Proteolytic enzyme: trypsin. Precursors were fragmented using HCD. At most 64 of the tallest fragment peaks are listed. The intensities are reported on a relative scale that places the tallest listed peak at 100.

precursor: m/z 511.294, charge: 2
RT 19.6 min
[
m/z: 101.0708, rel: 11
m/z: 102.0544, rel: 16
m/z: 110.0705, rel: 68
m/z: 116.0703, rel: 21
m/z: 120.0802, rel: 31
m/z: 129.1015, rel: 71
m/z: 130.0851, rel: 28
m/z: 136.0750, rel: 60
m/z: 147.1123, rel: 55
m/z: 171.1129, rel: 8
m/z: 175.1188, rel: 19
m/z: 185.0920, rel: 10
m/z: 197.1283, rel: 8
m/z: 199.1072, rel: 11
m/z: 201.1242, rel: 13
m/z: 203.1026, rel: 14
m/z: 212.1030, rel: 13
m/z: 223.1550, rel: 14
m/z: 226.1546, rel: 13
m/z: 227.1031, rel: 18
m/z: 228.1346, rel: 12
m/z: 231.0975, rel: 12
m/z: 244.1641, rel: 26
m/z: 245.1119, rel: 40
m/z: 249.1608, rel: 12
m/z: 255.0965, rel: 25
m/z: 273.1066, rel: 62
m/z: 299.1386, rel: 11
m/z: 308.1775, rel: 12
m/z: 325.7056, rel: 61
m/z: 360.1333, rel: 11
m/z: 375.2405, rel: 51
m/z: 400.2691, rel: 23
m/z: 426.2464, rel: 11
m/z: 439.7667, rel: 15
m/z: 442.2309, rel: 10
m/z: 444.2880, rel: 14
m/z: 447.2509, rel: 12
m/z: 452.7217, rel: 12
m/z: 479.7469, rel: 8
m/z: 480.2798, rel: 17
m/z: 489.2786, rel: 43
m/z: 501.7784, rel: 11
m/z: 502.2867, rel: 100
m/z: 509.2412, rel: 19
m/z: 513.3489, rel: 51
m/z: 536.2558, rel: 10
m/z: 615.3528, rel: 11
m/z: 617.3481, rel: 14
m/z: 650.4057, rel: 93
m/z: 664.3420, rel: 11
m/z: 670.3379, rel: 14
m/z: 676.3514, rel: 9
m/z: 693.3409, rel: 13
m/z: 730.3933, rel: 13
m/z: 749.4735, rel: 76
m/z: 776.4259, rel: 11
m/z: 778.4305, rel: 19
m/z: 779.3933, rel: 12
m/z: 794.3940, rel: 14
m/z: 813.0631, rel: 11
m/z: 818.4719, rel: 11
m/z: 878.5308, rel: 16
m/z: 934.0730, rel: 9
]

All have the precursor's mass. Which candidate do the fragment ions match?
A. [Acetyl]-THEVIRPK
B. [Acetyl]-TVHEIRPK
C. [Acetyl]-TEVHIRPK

It's C: [Acetyl]-TEVHIRPK. The number of matched b and y ions is 8 for A, 8 for B and 13 for C.

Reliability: 0.99
Matched peaks: 502.2867 precursor-H2O++, 650.4057 y5+, 749.4735 y6+, 129.1015 y1-H2O+, 110.0705 imm H, 273.1066 b2+, 325.7056 y5++, 147.1123 y1+, 513.3489 y4+, 375.2405 y6++, 245.1119 a2+, 130.0851 y1-NH3+, 244.1641 y2+, 255.0965 b2-H2O+, 400.2691 y3+, 116.0703 a1+, 778.4305 b6+, 509.2412 b4+, 102.0544 imm E, 878.5308 y7+, 439.7667 y7++, 226.1546 y2-H2O+